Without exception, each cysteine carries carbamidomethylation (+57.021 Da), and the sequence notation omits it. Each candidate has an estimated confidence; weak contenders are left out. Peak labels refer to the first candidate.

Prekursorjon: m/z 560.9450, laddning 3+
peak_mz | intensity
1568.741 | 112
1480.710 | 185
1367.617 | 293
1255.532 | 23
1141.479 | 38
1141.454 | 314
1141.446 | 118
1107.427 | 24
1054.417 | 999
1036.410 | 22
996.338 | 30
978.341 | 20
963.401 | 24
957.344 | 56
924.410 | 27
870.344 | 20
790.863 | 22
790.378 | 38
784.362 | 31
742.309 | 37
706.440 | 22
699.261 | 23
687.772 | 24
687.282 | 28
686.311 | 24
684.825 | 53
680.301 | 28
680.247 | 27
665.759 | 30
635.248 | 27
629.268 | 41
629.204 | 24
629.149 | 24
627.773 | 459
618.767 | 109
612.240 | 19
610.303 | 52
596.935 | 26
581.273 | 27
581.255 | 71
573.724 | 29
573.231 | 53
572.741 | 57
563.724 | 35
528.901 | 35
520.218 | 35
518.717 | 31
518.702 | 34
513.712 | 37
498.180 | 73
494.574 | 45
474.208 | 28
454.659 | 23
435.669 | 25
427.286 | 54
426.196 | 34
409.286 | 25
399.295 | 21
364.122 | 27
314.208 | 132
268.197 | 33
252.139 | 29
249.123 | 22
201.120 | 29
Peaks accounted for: 201.12 [b2] | 314.21 [b3] | 399.30 [a4] | 409.29 [b4-H2O] | 427.29 [b4] | 435.67 [y6²⁺] | 518.70 [y8-H2O²⁺] | 581.26 [y4] | 610.30 [b11-H2O²⁺] | 618.77 [y10-H2O²⁺] | 627.77 [y10²⁺] | 706.44 [b7-H2O] | 784.36 [y13²⁺] | 870.34 [y6] | 1036.41 [y8-H2O] | 1054.42 [y8] | 1141.45 [y9] | 1367.62 [y11] | 1480.71 [y12]
Sequence: LSIIISPSCEHCHK
Confidence: 99%
Modified residues: only the fixed ones | Formula: C71H117N21O22S2 | Calculated monoisotopic mass: 1679.8123 Da | Precursor mass error: +0.5 ppm | Intensity explained: 64%

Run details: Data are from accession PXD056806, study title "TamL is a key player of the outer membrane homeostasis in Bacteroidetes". Source species: Flavobacterium johnsoniae. The sample: medium: CYE medium. The digestion used trypsin. Run on timsTOF Pro.